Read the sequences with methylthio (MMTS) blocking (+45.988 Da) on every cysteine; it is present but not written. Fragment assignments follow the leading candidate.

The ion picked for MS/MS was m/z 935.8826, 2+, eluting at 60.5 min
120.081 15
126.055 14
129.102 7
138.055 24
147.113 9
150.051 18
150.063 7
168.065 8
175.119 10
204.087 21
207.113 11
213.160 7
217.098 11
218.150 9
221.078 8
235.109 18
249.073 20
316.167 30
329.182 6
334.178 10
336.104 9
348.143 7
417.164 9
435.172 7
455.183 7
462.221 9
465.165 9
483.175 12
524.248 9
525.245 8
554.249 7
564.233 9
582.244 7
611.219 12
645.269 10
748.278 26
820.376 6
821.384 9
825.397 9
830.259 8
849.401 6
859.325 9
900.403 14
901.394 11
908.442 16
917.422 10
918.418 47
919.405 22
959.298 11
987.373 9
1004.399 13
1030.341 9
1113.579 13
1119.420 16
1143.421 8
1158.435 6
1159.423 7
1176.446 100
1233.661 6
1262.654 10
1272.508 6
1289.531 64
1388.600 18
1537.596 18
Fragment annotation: 147.113 (y1 +K); 218.150 (y2 +A); 462.221 (y4 +DE); 611.219 (y5 +C); 748.278 (y6 +H); 1004.399 (y8 +QQ); 1119.420 (y9 +D); 1176.446 (y10 +G); 1289.531 (y11 +L); 645.269 (y11^2); 1388.600 (y12 +V); 1537.596 (y13 +C); 235.109 (b2 +FS); 334.178 (b3 +V); 483.175 (b4 +C); 582.244 (b5 +V); 129.102 (y1-18); 329.182 (y3-18); 987.373 (y8-17); 1158.435 (y10-18); 1159.423 (y10-17); 1272.508 (y11-17); 217.098 (b2-18); 316.167 (b3-18); 465.165 (b4-18); 564.233 (b5-18); 207.113 (a2); 455.183 (a4); 554.249 (a5); 213.160 (int. VL); 221.078 (int. VC-28); 249.073 (int. VC); 336.104 (int. SVC); 348.143 (int. VCV); 435.172 (int. SVCV); 120.081 (immonium F)
First choice: FSVCVLGDQQHCDEAK
Confidence in the match: firm
Next best: none
Chemical formula: C76H119N21O26S4
Calculated monoisotopic mass: 1869.7518 Da
Mass error: -0.6 ppm
Bonds covered: 12 of 15
From protein: Ribosomal protein (Rpl10a, Q5XJF6)
Taxon: Mus musculus
Precursor neutral mass: 1869.751 Da
Residues the ladder does not order: F1-S2, D13-E14

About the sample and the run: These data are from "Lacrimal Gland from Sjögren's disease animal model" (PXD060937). Organism(s): Mus musculus. Experimental condition: material: lacrimal gland; strain: NOR/LtJ (NOD-derived); health: Sjögren's disease model (dry eye); time: 38 weeks of age; extract: urea lysate, S-Trap tryptic digest. enzyme=trypsin. Acquired on Orbitrap Fusion ETD with HCD.